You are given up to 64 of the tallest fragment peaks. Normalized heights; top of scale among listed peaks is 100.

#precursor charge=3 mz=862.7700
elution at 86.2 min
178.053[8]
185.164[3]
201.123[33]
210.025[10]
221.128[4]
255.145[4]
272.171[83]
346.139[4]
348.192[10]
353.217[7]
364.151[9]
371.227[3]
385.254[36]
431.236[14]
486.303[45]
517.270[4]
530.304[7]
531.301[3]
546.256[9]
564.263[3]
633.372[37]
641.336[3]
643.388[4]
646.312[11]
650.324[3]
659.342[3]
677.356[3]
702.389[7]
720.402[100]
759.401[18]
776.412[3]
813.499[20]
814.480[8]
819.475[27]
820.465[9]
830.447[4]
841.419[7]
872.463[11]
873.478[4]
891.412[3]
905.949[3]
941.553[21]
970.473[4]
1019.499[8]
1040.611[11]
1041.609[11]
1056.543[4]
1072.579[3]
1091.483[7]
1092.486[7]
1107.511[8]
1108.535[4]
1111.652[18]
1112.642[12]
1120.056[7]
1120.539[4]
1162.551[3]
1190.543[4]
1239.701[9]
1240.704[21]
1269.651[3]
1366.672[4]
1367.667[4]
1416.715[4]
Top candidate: SLFTDLVAEKDLFHC(triox)VSFTLPR
Match probability: 90%
PTMs: trioxidation on C15
Monoisotopic mass: 2585.2836 Da
Precursor error: +1.8 ppm
Species: Homo sapiens
Identified fragments: y6 (720.402), y2 (272.171), y4 (486.303), y5 (633.372), y3 (385.254), b2 (201.123), y7 (819.475), b4-H2O (431.236), b3 (348.192), b5-H2O (546.256), int FTD (364.151), y9 (1107.511), y6-H2O (702.389), y19(2+) (1120.056), y2-NH3 (255.145), y11 (1367.667), int FTD-H2O (346.139), y8 (970.473), b5 (564.263), b6 (677.356), y15(2+) (905.949), b7 (776.412), b6-H2O (659.342)

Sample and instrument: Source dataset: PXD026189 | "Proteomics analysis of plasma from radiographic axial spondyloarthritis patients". Taxonomy: Homo sapiens. Plasma proteomics of biologic-naive axial spondyloarthritis patients before and during treatment with the TNF inhibitor adalimumab, sampled at baseline, day 3-5, week 2 and week 14. Patients were classified as responders or non-responders by ASAS20 at week 14 to find markers of treatment effect and response. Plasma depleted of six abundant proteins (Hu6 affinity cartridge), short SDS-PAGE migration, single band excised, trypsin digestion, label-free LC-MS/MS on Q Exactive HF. Experimental condition: material: depleted plasma; treatment: adalimumab; clinical group: axial spondyloarthritis, responder. For digestion, trypsin was used. Measurements were performed with Q Exactive HF as the instrument.